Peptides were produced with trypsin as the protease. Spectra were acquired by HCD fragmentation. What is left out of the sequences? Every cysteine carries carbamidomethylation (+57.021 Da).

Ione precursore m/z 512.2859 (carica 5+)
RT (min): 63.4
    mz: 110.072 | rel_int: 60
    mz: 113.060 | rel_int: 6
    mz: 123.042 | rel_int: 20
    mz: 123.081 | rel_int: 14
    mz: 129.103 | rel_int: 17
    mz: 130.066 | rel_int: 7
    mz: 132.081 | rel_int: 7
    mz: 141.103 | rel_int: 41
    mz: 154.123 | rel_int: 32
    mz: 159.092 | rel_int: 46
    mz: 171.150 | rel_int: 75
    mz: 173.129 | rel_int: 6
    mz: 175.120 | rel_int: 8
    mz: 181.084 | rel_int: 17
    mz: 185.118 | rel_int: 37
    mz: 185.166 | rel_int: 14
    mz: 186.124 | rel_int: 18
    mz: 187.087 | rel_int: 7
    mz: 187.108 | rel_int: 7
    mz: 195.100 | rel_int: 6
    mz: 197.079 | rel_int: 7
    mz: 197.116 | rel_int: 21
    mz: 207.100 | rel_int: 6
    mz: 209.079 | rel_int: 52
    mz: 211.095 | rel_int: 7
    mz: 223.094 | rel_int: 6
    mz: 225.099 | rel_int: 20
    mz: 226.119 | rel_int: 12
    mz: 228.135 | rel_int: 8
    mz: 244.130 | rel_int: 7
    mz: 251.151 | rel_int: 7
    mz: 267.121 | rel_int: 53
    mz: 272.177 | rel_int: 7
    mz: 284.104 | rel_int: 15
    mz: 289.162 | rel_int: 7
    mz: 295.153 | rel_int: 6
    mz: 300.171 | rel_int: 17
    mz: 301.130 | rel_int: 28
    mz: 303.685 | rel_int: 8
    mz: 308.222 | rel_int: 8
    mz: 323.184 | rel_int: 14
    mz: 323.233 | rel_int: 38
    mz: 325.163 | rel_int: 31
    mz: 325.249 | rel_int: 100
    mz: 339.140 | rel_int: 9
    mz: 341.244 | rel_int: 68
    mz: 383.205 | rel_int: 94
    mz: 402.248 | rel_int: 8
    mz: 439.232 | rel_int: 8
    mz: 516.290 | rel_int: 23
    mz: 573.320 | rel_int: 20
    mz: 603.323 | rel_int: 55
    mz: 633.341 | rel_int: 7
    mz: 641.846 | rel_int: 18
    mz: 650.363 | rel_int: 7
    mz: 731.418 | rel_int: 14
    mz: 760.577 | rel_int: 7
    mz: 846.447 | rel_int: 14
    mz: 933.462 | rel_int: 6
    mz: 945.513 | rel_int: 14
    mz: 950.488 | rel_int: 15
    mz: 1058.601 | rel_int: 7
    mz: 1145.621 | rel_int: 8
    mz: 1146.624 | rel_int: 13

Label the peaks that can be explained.
175.120 = y1 +R, 289.162 = y2 +N, 402.248 = y3 +I, 516.290 = y4 +N, 603.323 = y5 +S, 731.418 = y6 +K, 846.447 = y7 +D, 945.513 = y8 +V, 1058.601 = y9 +L, 1145.621 = y10 +S, 573.320 = y10²⁺, 641.846 = y11²⁺ +H, 300.171 = b2 +IW, 633.341 = y11-NH3²⁺, 272.177 = a2, 110.072 = H immonium, 159.092 = W immonium

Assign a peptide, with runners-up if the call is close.
IWNVHSVLNVLHSLVDKSNINR
Confidence: secure

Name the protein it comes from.
Eukaryotic translation initiation factor 3 subunit L (eif3l, Q7T2A5, Danio rerio), residues 220 to 241 (shared; other genes: 1).